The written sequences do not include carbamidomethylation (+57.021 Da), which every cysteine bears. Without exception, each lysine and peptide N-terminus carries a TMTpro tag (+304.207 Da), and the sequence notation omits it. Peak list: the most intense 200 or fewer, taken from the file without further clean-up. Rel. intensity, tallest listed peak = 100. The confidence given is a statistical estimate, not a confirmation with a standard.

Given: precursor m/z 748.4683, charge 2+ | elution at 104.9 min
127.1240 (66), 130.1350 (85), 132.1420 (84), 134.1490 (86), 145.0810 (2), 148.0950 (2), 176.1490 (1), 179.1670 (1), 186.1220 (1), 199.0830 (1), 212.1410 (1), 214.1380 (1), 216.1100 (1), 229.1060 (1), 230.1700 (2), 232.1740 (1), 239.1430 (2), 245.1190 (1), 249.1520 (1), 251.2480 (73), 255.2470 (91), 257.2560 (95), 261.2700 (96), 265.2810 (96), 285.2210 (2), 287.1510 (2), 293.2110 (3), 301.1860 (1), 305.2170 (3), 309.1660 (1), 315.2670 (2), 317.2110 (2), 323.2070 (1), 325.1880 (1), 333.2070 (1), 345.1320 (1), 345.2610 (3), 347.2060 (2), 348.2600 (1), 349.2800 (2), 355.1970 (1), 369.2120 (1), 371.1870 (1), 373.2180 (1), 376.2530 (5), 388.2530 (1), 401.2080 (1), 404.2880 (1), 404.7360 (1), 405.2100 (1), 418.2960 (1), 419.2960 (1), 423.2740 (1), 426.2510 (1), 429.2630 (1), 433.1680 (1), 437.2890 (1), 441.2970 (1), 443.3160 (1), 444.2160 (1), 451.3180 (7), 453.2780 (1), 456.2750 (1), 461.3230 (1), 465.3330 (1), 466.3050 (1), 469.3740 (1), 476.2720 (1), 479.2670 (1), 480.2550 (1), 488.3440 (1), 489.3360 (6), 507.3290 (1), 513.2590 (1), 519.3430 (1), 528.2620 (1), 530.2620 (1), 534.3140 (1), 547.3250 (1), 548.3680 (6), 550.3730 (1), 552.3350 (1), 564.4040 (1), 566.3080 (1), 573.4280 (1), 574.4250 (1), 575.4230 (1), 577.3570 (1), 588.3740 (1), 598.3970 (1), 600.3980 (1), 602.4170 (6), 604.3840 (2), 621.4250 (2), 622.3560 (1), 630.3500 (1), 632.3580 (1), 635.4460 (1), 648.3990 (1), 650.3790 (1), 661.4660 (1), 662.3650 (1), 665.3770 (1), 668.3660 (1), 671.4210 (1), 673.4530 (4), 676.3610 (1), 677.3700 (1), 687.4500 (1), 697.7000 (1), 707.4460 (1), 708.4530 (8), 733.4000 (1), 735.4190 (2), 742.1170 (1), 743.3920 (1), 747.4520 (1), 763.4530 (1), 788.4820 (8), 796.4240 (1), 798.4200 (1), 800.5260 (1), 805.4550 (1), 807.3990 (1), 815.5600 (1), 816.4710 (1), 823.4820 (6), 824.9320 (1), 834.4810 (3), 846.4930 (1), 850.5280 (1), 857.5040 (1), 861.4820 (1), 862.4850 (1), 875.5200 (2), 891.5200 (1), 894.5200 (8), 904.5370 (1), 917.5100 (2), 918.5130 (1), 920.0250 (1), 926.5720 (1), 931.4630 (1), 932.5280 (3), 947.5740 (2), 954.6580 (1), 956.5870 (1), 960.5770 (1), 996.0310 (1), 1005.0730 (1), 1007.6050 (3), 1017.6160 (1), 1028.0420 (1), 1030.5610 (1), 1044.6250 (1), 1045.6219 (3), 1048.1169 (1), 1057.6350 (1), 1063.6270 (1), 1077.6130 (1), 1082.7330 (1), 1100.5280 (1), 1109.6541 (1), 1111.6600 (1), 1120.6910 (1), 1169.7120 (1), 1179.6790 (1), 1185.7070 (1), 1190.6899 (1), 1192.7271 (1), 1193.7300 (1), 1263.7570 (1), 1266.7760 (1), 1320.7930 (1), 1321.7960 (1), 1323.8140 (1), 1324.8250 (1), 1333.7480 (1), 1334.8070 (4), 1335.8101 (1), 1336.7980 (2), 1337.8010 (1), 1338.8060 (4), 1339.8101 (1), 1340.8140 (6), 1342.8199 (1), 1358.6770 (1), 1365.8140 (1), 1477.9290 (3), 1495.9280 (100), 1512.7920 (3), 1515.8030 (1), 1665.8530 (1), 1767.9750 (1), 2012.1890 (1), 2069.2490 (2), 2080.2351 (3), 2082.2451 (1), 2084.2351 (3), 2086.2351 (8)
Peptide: ALIADSGLK
Estimated confidence: 0.90
Other possibilities: none
Mass error: -3.1 ppm
Bond coverage: 8 of 8
Order taken from the database: none
Labelled peaks: 451.3180 y1+; 564.4040 y2+; 621.4250 y3+; 708.4530 y4+; 823.4820 y5+; 894.5200 y6+; 1007.6050 y7+; 1120.6910 y8+; 376.2530 b1+; 489.3360 b2+; 602.4170 b3+; 673.4530 b4+; 788.4820 b5+; 875.5200 b6+; 932.5280 b7+; 1045.6219 b8+; 552.3350 y8-NH3++; 857.5040 b6-H2O+; 348.2600 a1+; 574.4250 a3+; 904.5370 a7+; 1495.9280 parent+; 127.1240 tag reporter; 130.1350 tag reporter; 132.1420 tag reporter; 134.1490 tag reporter; 575.4230 a3+ M+1

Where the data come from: organism=Cricetulus griseus. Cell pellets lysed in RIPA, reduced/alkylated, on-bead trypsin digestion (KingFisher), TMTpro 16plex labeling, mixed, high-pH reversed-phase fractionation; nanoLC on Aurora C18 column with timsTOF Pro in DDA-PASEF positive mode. Sample conditions: run type: fraction series; strain: CHO-K1 GS; material: cells; extract: tryptic peptides, high pH reversed-phase fraction; fraction: fraction 3. Digested with trypsin. Run on timsTOF Pro.